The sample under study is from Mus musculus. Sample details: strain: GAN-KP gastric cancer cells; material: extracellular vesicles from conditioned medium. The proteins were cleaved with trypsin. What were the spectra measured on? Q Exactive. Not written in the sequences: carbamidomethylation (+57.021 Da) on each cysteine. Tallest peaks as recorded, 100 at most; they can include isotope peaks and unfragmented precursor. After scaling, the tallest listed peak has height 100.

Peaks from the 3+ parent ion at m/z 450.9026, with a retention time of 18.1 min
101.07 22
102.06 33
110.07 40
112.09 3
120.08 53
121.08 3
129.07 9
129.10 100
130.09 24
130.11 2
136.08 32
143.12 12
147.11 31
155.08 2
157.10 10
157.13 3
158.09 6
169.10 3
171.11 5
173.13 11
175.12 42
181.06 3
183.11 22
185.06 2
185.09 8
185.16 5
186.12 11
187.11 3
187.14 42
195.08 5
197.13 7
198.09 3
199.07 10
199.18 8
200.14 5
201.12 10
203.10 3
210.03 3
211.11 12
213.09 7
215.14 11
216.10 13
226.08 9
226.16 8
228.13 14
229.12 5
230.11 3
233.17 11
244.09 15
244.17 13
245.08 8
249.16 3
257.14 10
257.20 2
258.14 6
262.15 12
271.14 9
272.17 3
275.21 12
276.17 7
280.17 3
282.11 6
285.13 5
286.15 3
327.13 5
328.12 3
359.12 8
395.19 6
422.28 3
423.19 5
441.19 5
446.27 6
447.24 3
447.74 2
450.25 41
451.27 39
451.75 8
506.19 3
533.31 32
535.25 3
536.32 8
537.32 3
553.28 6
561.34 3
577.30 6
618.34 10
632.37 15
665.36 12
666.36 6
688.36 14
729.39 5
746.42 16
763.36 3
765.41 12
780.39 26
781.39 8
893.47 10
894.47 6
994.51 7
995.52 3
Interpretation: LNETLDENFKK, probability 99%
Formula: C59H95N15O21
Explained intensity: 36%
Bonds covered: 9 of 10
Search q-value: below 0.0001
Residues the ladder does not order: L1-N2
Peaks accounted for:
* 102.06 = imm. E
* 120.08 = imm. F
* 121.08 = imm. F isotope
* 129.10 = y1-H2O+
* 130.09 = y1-NH3+
* 130.11 = y1-H2O+ isotope
* 147.11 = y1+
* 200.14 = a2+
* 211.11 = b2-NH3+
* 228.13 = b2+
* 257.20 = y2-H2O+
* 275.21 = y2+
* 359.12 = internal DEN
* 422.28 = y3+
* 441.19 = b4-NH3+
* 447.24 = y7++
* 447.74 = y7++ isotope
* 506.19 = internal DENF
* 536.32 = y4+
* 537.32 = y4+ isotope
* 553.28 = y9-H2O++
* 665.36 = y5+
* 666.36 = y5+ isotope
* 763.36 = y6-NH3+
* 780.39 = y6+
* 781.39 = y6+ isotope
* 893.47 = y7+
* 894.47 = y7+ isotope
* 994.51 = y8+
* 995.52 = y8+ isotope